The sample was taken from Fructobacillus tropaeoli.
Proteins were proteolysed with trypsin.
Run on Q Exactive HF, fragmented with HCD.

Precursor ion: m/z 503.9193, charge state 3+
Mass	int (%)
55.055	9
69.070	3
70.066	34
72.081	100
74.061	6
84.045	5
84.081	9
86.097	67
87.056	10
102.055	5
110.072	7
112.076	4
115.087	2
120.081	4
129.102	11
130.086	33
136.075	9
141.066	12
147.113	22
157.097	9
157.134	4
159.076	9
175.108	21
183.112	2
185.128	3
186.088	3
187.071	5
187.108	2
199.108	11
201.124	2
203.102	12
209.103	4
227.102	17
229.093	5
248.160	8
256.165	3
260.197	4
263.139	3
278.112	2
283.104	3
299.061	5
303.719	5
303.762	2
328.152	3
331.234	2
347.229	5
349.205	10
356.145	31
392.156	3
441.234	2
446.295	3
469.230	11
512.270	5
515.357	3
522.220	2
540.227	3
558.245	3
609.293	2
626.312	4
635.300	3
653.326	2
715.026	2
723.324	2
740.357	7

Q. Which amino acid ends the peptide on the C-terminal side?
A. Lysine (K)

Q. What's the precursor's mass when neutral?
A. Mass (neutral) 1508.736 Da, computed as (m/z − 1.00728) × 3.

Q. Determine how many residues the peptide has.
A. It has 13 residues.

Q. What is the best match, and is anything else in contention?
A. TTPEEIVNNYTTK
Confidence: 99%
Runners-up: n/a

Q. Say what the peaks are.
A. {"70.066": "P immonium", "72.081": "V immonium", "74.061": "y1^2", "84.045": "E-H2O immonium", "84.081": "K-NH3 immonium", "86.097": "L/I immonium", "87.056": "N immonium", "102.055": "E immonium", "129.102": "y1-H2O", "130.086": "y1-NH3", "136.075": "Y immonium", "147.113": "y1", "175.108": "y3^2", "199.108": "int(TP)", "203.102": "b2", "227.102": "int(PE)", "229.093": "int(NN)", "248.160": "y2", "278.112": "int(NY)", "328.152": "int(TPE)", "349.205": "y3", "356.145": "int(PEE)", "392.156": "int(NNY)", "469.230": "int(PEEI)", "512.270": "y4", "540.227": "b5-H2O", "558.245": "b5", "609.293": "y5-NH3", "626.312": "y5", "723.324": "y6-NH3", "740.357": "y6"}

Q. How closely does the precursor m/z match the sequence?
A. Calculation gives m/z 503.9192, hence an error of +0.1 ppm.

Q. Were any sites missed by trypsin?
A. No, none.